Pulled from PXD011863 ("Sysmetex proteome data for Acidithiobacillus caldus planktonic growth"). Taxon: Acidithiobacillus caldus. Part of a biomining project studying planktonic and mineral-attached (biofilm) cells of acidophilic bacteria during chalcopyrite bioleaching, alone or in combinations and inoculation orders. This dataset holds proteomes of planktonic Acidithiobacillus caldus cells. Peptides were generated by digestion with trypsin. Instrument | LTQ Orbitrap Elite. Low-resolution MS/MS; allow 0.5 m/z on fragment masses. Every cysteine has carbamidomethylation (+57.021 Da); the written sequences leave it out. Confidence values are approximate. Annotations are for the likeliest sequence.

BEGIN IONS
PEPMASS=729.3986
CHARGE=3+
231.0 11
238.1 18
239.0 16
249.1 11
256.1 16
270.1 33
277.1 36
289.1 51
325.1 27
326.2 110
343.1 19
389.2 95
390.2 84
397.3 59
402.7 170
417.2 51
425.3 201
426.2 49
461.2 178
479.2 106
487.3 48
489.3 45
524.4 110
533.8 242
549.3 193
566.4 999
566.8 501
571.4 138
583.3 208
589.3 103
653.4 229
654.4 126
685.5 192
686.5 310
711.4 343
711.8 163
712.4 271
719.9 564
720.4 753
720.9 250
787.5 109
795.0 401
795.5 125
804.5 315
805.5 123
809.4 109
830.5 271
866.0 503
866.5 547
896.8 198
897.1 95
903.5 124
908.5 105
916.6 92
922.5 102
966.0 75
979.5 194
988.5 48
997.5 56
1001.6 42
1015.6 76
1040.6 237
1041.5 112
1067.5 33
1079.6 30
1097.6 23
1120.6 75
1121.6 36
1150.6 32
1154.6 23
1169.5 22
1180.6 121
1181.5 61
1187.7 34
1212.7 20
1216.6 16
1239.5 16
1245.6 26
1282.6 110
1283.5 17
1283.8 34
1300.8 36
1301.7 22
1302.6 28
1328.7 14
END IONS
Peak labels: 533.8 y10++; 795.0 y16++; 830.5 y17++; 866.5 y18++; 922.5 y19++; 966.0 y20++; 1001.6 y21++; 256.1 b3+; 343.1 b4+; 1120.6 b13+; 325.1 b4-H2O+; 685.5 b16-H2O++; 997.5 b22-H2O++; 1121.6 b13+ isotope
Potential peptides:
1. SPASIAAGGGHVDLPGRVQAGLR | 0.90
Chemical formula: C93H156N32O29
Calculated mass: 2185.1716 Da
Error: +1.1 ppm
Backbone bonds with an ion: 7 of 22
Protein: Transporter (BAE27_05725, A0A1E7YNU2)
Position in protein: 205-227
Neutral mass: 2185.174 Da